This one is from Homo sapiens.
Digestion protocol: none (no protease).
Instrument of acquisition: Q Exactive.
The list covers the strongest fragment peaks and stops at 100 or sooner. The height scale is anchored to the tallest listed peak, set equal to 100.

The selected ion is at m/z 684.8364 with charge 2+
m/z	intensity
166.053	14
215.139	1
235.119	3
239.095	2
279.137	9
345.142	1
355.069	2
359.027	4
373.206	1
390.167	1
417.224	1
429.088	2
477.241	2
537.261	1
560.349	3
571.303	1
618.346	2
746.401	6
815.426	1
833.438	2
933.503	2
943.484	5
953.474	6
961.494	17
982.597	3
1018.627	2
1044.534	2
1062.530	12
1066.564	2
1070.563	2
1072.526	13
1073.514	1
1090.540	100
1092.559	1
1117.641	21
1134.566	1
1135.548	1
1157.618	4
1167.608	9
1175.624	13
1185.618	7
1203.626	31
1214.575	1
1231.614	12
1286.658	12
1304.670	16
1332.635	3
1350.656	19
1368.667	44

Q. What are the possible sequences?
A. HPRLNQSQEIM[+15.9949]
Confidence: 99%

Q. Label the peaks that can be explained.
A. 166.053 y1, 215.139 y2-64, 235.119 b2, 279.137 y2, 345.142 int SQE, 373.206 b3-18, 390.167 y3-18, 417.224 b7^2+, 537.261 b9-17^2+, 618.346 b5, 746.401 b6, 815.426 b7-18, 833.438 b7, 933.503 a8, 943.484 b8-18, 961.494 b8, 1070.563 y9-64, 1072.526 b9-18, 1073.514 b9-17, 1090.540 b9, 1134.566 y9, 1167.608 y10-64, 1175.624 a10, 1185.618 b10-18, 1203.626 b10, 1214.575 y10-17, 1231.614 y10, 1368.667 precursor

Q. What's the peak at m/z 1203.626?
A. The identity of the m/z 1203.626 peak is b10: the first 10 residues (HPRLNQSQEI), charge 1+.

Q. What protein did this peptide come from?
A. V-type proton ATPase 116 kDa subunit a 2 (ATP6V0A2, Q9Y487), residues 434 to 444.